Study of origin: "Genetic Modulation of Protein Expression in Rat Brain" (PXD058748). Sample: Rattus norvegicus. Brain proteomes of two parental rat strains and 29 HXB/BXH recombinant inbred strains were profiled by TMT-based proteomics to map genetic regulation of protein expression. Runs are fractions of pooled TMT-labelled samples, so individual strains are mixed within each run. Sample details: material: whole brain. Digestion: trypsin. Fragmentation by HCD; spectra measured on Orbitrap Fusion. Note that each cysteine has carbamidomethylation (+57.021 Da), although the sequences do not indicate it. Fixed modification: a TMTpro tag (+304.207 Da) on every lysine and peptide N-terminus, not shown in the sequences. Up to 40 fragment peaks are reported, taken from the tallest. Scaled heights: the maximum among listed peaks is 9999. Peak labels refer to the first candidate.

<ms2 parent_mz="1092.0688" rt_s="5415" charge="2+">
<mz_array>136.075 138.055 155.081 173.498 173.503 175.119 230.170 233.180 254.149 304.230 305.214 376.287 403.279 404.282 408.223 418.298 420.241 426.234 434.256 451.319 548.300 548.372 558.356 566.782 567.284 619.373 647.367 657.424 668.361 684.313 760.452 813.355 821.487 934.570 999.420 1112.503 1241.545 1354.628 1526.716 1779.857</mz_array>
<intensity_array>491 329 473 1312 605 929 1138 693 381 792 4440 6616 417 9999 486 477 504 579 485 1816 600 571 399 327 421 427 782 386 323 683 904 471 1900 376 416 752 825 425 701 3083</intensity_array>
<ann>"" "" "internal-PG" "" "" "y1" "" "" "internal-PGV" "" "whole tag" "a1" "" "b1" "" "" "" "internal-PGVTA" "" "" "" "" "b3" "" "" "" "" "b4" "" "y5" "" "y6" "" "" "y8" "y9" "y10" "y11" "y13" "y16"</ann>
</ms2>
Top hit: VPGVTAIELGEETCTFR, probability 0.99
PTMs: only the fixed ones
Monoisotopic mass: 2182.1265 Da
Share of listed intensity explained: 66%
Bonds covered: 10 of 16
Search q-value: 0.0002
Observed mass: 2182.123 Da
Likely interfering peptide: ENVIM(ox)TQILPCIK, 2+, precursor 1092.12. Ions: 451.319 is y1, 548.300 is b2, 647.367 is b3, 760.452 is b4, 821.487 is y4, 934.570 is y5